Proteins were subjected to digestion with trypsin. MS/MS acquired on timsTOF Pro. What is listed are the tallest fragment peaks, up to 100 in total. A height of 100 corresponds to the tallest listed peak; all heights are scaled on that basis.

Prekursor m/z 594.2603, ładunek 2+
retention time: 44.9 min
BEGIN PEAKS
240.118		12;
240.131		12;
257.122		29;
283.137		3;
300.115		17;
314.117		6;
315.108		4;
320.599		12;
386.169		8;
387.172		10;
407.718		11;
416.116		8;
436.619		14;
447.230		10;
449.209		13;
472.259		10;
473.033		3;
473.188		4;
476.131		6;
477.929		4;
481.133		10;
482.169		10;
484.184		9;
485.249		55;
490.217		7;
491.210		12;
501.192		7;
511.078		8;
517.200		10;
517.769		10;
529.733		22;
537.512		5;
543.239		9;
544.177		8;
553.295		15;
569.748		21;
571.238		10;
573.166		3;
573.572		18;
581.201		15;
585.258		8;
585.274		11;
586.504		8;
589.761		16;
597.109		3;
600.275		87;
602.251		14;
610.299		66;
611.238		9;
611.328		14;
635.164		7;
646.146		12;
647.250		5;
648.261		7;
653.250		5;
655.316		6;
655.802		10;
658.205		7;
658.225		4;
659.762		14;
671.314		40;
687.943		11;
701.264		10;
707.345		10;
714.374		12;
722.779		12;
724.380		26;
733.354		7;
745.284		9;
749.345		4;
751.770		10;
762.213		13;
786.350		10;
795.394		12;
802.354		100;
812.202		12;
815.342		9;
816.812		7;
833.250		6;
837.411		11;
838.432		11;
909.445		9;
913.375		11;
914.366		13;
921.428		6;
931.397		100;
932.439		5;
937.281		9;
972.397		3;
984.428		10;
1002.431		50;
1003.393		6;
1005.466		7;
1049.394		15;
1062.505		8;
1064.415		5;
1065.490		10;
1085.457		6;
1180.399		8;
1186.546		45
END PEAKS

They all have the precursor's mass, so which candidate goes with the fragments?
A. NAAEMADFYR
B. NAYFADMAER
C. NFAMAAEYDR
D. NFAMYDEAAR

A, peptide NAAEMADFYR.

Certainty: 0.99
Interpreted peaks:
* 931.397 = y7+
* 802.354 = y6+
* 600.275 = y4+
* 485.249 = y3+
* 1002.431 = y8+
* 671.314 = y5+
* 257.122 = b3+
* 914.366 = y7-NH3+
* 913.375 = y7-H2O+
* 517.200 = b5+
* 984.428 = y8-H2O+
* 585.258 = p-H2O++
* 386.169 = b4+